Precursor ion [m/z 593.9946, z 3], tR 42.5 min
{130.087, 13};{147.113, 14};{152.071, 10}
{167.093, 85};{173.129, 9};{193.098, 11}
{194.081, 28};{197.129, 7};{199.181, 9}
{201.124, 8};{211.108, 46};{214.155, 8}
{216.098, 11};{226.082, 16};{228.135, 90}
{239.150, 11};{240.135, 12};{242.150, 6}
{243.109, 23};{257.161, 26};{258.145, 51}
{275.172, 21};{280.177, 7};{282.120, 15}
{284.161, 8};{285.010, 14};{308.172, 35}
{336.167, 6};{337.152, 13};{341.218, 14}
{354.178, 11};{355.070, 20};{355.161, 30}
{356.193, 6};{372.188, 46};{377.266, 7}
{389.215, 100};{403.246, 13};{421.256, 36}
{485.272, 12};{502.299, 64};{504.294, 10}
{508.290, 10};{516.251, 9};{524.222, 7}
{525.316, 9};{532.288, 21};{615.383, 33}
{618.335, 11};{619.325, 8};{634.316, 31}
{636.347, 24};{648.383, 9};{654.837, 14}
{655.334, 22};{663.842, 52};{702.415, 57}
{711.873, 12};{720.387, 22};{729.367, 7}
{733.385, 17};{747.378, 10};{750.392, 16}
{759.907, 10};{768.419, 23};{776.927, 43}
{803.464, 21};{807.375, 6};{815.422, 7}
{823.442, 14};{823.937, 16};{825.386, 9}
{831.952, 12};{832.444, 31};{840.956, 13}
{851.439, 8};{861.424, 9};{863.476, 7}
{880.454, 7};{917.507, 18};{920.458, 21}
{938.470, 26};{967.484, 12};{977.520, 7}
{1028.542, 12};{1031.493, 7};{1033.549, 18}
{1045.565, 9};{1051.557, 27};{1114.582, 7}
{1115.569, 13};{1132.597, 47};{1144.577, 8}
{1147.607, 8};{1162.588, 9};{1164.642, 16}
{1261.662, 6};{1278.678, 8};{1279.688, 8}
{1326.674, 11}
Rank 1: VQLLH(+57.02)SQNTSLINQK
Match probability: 0.90
PTMs: carbamidomethylation on H5
Formula: C76H130N24O25
Explained intensity: 62%
Backbone bonds with an ion: 14 of 14
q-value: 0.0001
Precursor neutral mass: 1778.962 Da
Order not fixed by the main ion series: none
Labelled peaks: 130.087: y1-NH3; 147.113: y1; 173.129: int. SL-CO; 201.124: int. SL; 211.108: b2-NH3; 214.155: int. QL-CO; 216.098: int. SQ; 228.135: b2; 242.150: int. QL; 243.109: int. QN; 257.161: y2-H2O; 258.145: y2-NH3; 275.172: y2; 280.177: int. LH(+57.02)-CO; 282.120: int. H(+57.02)S; 308.172: int. LH(+57.02); 341.218: b3; 356.193: int. INQ; 372.188: y3-NH3; 389.215: y3; 421.256: int. LLH(+57.02); 485.272: y4-NH3; 502.299: y4; 508.290: int. LLH(+57.02)S; 524.222: int. H(+57.02)SQN; 615.383: y5; 648.383: b5; 654.837: y11-H2O++; 655.334: y11-NH3++; 663.842: y11++; 702.415: y6; 711.873: y12-NH3++; 720.387: y12++; 768.419: y13-NH3++; 776.927: y13++; 803.464: y7; 831.952: y14-H2O++; 832.444: y14-NH3++; 840.956: y14++; 863.476: b7; 917.507: y8; 977.520: b8; 1028.542: y9-NH3; 1045.565: y9; 1114.582: y10-H2O; 1115.569: y10-NH3; 1132.597: y10; 1261.662: b11-NH3; 1278.678: b11; 1279.688: b11 M+1; 1326.674: y11

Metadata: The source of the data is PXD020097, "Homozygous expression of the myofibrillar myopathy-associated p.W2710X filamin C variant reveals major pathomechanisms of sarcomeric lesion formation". Material from Mus musculus was analysed. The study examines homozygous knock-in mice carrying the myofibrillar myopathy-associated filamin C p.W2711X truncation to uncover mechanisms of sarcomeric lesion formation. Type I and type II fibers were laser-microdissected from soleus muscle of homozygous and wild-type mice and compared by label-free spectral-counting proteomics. Conditions of this sample: material: soleus muscle fiber sarcoplasm, laser-microdissected; extract: tryptic digest. Enzymatic digestion was performed using trypsin. The mass spectrometer used for acquisition was Q Exactive.